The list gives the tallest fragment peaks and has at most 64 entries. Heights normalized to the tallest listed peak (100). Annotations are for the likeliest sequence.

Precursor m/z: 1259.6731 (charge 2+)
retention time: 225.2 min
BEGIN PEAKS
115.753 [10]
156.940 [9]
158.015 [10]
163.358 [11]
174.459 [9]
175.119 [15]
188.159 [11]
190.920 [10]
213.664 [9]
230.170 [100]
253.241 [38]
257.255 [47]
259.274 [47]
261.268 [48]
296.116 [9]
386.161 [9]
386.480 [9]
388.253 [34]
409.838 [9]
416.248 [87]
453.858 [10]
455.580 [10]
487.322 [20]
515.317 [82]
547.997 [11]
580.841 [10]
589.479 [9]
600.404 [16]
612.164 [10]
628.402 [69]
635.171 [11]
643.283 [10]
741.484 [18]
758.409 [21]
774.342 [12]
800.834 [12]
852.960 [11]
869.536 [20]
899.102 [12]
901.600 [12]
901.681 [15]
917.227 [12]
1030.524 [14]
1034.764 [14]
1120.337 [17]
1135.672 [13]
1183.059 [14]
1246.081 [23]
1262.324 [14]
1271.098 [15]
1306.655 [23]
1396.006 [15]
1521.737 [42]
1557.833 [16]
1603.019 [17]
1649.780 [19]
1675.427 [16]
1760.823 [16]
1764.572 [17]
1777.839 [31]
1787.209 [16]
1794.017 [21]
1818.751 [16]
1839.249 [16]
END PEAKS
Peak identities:
- y1 +R, 175.119
- y6, 758.409
- y10, 1306.655
- y12 +NT, 1521.737
- y13 +Q, 1649.780
- y14 +Q, 1777.839
- b1 +[TMT6plex]-W, 416.248
- b2 +V, 515.317
- b3 +L, 628.402
- b4 +I, 741.484
- b5 +Q, 869.536
- y14-NH3, 1760.823
- b11-NH3, 1557.833
- a1, 388.253
- a2, 487.322
- a3, 600.404
- intact tag, 230.170
Suggested sequence: [TMT6plex]-WVLIQQNTFTNWVNEQLR
Reliability: 99%
Alternative assignments: none
Modifications: a TMT 6/10/11-plex tag on the N-terminus; Elemental formula: C113[13C]4H177N30[15N]O31; Precursor error: -0.6 ppm; Intensity explained: 47%; Cleavages seen: 9 of 17; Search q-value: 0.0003; From protein: Filamin (MGAL_10B000650, A0A8B6DL76); Position in protein: 23-40; Precursor neutral mass: 2517.332 Da

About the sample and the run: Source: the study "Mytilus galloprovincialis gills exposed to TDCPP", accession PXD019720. organism=Mytilus galloprovincialis. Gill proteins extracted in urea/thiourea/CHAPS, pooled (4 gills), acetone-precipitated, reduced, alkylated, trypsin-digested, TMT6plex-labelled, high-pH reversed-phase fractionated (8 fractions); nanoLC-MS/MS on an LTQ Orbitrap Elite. The sample: run type: fraction series; material: gills; mixed conditions: control, solvent control (acetone) and TDCPP 10 µg/L at 7 and 28 days; extract: high pH reversed-phase peptide fraction; fraction: fraction 8. The digest was prepared with trypsin. The spectra were recorded on LTQ Orbitrap Elite.